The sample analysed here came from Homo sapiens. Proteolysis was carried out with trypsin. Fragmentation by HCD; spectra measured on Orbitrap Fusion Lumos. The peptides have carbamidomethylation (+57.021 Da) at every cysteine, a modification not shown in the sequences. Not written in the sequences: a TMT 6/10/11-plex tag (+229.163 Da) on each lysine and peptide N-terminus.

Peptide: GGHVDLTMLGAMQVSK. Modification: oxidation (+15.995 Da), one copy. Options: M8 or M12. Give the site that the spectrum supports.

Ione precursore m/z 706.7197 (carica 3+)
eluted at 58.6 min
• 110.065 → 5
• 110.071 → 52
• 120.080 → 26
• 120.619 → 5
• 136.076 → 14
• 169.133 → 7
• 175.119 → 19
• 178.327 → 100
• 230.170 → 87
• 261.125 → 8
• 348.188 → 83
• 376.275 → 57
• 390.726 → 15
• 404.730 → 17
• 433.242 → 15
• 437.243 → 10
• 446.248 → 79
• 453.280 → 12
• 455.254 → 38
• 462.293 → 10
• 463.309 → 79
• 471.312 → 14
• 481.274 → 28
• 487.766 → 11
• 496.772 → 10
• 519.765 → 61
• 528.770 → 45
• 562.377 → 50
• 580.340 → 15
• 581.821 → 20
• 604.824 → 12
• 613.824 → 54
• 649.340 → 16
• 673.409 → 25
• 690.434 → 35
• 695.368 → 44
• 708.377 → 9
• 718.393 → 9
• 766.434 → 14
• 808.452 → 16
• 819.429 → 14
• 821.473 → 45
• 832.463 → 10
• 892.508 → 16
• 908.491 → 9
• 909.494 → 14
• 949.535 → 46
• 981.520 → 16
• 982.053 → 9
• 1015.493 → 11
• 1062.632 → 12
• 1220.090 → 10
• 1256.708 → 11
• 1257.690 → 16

The modification lies on M8, hence GGHVDLTM(+15.99)LGAMQVSK. Evidence: b8^2+ at 528.770, b10^2+ at 613.824 and y7 at 949.535. Fits M8. Does not fit M12.

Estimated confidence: very strong
Peak assignments: 110.071 is immonium H; 230.170 is whole tag; 261.125 is int(M(+15.99)L); 348.188 is b5^2+; 376.275 is y1; 404.730 is b6^2+; 446.248 is b7-18^2+; 453.280 is a3; 455.254 is b7^2+; 463.309 is y2; 481.274 is b3; 519.765 is b8-18^2+; 528.770 is b8^2+; 562.377 is y3; 580.340 is b4; 604.824 is b10-18^2+; 613.824 is b10^2+; 649.340 is b11^2+; 673.409 is y4-17; 690.434 is y4; 695.368 is b5; 808.452 is b6; 821.473 is y5; 892.508 is y6; 909.494 is b7; 949.535 is y7